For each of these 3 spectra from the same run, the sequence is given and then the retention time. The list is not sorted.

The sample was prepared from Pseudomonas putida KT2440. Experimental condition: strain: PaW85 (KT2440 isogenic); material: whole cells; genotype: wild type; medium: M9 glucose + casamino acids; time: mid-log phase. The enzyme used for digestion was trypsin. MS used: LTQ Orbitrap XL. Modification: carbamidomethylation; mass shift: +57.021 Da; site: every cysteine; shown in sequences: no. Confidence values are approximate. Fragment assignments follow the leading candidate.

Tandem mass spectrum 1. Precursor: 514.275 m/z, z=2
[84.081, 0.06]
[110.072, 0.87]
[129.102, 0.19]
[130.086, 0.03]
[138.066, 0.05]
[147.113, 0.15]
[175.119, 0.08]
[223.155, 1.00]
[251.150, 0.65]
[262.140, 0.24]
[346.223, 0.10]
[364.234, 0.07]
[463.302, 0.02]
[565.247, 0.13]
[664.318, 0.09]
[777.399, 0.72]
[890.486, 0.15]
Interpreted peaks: 223.155 = a2, 110.072 = H immonium, 777.399 = y7, 251.150 = b2, 262.140 = y2, 129.102 = y1-H2O, 890.486 = y8, 147.113 = y1, 565.247 = y5, 346.223 = b3-H2O, 664.318 = y6, 364.234 = b3, 84.081 = K-NH3 immonium, 130.086 = y1-NH3, 463.302 = b4
Sequence: HILVSSEDK (prob. 99%)
RT: 39.0 min

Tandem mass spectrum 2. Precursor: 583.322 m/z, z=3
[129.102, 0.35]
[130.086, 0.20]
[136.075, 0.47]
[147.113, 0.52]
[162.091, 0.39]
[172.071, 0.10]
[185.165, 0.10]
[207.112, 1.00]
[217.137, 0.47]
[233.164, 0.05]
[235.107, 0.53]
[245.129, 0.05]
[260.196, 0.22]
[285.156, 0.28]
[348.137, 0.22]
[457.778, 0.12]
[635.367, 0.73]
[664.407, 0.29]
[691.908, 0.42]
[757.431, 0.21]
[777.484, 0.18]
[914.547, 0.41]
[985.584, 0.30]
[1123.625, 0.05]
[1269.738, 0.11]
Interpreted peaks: 207.112 = a2, 635.367 = y12²⁺, 235.107 = b2, 147.113 = y1, 136.075 = Y immonium, 691.908 = y13²⁺, 914.547 = y8, 129.102 = y1-H2O, 985.584 = y9, 664.407 = y6, 285.156 = int(IGN), 260.196 = y2, 348.137 = b3-H2O, 757.431 = y14²⁺, 130.086 = y1-NH3, 777.484 = y7, 457.778 = y8²⁺, 1269.738 = y12, 172.071 = int(GN)
Sequence: FSMIGNLAHLGLAYLK (prob. 99%)
RT: 238.4 min

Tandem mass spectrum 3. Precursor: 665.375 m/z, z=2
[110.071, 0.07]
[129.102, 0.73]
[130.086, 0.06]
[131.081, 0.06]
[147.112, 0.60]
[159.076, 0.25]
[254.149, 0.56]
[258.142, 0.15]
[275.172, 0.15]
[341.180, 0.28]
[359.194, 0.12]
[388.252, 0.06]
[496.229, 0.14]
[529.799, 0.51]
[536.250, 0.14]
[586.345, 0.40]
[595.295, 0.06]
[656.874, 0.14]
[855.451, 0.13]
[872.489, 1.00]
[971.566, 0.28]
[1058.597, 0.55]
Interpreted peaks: 872.489 = y7, 129.102 = y1-H2O, 147.112 = y1, 254.149 = b3-H2O, 1058.597 = y9, 529.799 = y9²⁺, 586.345 = y10²⁺, 341.180 = b4-H2O, 971.566 = y8, 159.076 = b2, 275.172 = y2, 258.142 = y2-NH3, 656.874 = p-NH3²⁺, 855.451 = y7-NH3, 359.194 = b4, 388.252 = y3, 131.081 = a2, 130.086 = y1-NH3
Sequence: GTLSVNQNKLQK (prob. 99%)
RT: 50.1 min